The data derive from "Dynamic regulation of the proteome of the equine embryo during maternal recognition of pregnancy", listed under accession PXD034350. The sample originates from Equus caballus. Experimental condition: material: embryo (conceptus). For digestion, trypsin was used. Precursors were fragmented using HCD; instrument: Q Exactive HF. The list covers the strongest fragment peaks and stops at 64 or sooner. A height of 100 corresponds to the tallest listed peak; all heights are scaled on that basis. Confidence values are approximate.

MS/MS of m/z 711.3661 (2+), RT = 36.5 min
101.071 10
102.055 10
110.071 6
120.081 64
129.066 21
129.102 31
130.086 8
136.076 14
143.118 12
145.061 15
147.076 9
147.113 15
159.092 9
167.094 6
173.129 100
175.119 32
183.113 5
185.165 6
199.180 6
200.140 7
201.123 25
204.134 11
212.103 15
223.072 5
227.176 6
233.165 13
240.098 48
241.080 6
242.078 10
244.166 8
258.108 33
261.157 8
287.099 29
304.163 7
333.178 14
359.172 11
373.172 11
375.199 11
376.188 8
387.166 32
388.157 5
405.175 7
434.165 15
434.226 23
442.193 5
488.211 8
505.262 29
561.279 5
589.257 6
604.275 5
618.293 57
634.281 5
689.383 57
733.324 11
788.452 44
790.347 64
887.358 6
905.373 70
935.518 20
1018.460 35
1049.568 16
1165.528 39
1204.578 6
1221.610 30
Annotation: 147.113: y1+ +K | 333.178: y3+ +GE | 434.226: y4+ +T | 505.262: y5+ +A | 689.383: y7+ +AL | 788.452: y8+ +V | 935.518: y9+ +F | 1049.568: y10+ +N | 1221.610: y11+ +D[Carbamidomethyl] | 201.123: b2+ +TV | 373.172: b3+ +D[Carbamidomethyl] | 634.281: b5+ +NF | 129.102: y1-H2O+ | 130.086: y1-NH3+ | 1204.578: y11-NH3+ | 183.113: b2-H2O+ | 173.129: a2+ | 434.165: int. D[Carbamidomethyl]NF | 102.055: imm E | 120.081: imm F
Interpretation: TVD[Carbamidomethyl]NFVALATGEK
Conf.: very likely
Precursor mass error: -1.5 ppm | Intensity explained: 42% | Cleavages seen: 9 of 12 | Protein match: Peptidyl-prolyl cis-trans isomerase B (PPIB, F6X2E1) | Protein's organism: Equus caballus | Precursor neutral mass: 1420.718 Da